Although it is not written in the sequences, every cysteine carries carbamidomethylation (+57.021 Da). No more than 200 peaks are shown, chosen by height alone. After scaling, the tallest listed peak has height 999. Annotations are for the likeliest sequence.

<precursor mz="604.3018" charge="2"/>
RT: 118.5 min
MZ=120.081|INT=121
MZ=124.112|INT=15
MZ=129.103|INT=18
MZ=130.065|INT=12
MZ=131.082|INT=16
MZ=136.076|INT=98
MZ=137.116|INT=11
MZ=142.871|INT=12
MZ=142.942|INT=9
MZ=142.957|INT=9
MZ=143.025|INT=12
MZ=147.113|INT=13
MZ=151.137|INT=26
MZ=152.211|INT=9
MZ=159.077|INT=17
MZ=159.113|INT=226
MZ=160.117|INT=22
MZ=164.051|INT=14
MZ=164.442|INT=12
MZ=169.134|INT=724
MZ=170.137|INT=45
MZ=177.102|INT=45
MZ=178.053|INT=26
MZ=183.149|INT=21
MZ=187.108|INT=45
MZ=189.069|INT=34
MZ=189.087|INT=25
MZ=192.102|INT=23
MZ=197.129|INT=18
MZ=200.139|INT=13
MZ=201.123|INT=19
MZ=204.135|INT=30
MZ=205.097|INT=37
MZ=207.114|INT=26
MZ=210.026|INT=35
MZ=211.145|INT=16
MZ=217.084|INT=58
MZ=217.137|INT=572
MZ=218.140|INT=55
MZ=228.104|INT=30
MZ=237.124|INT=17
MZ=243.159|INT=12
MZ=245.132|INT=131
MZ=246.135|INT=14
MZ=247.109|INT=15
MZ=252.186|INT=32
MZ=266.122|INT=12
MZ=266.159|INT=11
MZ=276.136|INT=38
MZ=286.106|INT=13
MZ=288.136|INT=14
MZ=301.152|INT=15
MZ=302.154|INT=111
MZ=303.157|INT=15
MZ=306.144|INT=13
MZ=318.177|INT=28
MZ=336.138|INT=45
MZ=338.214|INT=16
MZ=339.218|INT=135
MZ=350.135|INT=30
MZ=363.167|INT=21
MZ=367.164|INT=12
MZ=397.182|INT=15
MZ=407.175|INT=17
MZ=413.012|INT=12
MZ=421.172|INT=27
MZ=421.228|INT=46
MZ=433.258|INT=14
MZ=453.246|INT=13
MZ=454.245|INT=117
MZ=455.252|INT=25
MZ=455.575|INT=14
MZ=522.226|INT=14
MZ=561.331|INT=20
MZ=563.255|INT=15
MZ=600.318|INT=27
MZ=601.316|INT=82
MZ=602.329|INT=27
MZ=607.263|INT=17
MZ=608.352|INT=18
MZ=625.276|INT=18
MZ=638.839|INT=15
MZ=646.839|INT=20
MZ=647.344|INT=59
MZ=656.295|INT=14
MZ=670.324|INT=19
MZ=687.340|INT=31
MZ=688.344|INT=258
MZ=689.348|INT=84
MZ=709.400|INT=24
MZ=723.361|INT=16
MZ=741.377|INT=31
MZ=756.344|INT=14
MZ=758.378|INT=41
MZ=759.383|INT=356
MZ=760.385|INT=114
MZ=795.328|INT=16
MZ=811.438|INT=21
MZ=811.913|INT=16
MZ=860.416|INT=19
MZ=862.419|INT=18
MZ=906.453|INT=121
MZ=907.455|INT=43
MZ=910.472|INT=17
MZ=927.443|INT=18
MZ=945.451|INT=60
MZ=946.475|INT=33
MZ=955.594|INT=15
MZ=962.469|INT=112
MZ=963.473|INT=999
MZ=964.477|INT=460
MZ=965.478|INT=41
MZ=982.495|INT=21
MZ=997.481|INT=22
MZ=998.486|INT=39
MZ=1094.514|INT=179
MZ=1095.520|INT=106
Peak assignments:
ion	m/z
immonium F	120.081
int. AS-CO	131.082
y1	151.137
int. AS	159.077
int. GF-CO	177.102
int. MG	189.069
int. ST	189.087
int. GF	205.097
a2	217.137
a2 13C	218.140
b2	245.132
b2 13C	246.135
y2	252.186
int. GFA	276.136
int. FAS-H2O	288.136
b3	302.154
b3 13C	303.157
int. FAS	306.144
int. MGF	336.138
y3	339.218
int. SFD	350.135
int. GFAS	363.167
int. MGFA	407.175
int. ASFD	421.172
y4	454.245
y4 13C	455.252
y5	601.316
y6	688.344
y6 13C	689.348
y7-H2O	741.377
y7	759.383
y7 13C	760.385
y8	906.453
y8 13C	907.455
y9	963.473
y9 13C	964.477
y9 13C2	965.478
y10	1094.514
y10 13C	1095.520
Peptide: LMGFASFDSTK[Label:2H(4)]
Confidence: 0.99
Explained intensity: 63%
Source protein: U4/U6.U5 small nuclear ribonucleoprotein 27 kDa protein (SNRNP27, Q8WVK2)
Protein positions: 106-116
Organism: Homo sapiens
Residues whose order the peaks leave open: none

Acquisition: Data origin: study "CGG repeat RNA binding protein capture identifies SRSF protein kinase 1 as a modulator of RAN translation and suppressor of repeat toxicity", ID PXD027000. Sampled organism(s): Homo sapiens. The sample: strain: HEK293T; material: cells; extract: FLAG pull-down of PP7-tagged RNA. Protein cleavage by trypsin. Spectra were recorded on Orbitrap Fusion using HCD fragmentation.